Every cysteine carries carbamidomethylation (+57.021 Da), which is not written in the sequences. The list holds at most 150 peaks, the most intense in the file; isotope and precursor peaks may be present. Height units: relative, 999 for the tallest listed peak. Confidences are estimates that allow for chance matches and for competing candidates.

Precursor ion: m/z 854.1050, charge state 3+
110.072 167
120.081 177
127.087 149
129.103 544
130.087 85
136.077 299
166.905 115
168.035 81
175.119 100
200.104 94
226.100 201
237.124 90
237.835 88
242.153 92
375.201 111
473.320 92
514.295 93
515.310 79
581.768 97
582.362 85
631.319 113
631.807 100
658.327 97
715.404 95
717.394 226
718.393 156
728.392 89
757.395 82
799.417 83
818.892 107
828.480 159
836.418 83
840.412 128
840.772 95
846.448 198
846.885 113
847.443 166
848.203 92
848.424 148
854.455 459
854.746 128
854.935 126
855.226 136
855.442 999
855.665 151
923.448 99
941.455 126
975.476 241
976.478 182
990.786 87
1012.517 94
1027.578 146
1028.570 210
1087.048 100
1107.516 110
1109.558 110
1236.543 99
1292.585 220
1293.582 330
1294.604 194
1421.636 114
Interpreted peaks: b2²⁺ 129.103; y1 175.119; y3 375.201; b9²⁺ 514.295; b5-H2O 582.362; b6 715.404; y6 717.394; y6 13C 718.393; b7 828.480; y7 846.448; precursor-NH3³⁺ 848.424; y16²⁺ 923.448; y8 975.476; y8 13C 976.478; b9 1027.578; y11 1292.585; y11 13C 1293.582
Best hit: KKLETDIAQIQGEMEETIQEAR
Confidence: very likely
PTMs: none; Calculated monoisotopic mass: 2559.2850 Da; Mass error: +3.2 ppm; Share of listed intensity explained: 33%; Bonds covered: 10 of 21; Measured neutral mass: 2559.293 Da; Order not fixed by the main ion series: L3-D6, A8-Q9, I10-Q11, G12-M14, T17-Q19, E20-A21

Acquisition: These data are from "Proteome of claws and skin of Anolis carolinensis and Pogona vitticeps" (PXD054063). Organisms in this study: Anolis carolinensis and Pogona vitticeps. Conditions of this sample: material: back skin. Enzymatic digestion was performed using trypsin. Instrument: Orbitrap Exploris 480 (fragmentation by HCD).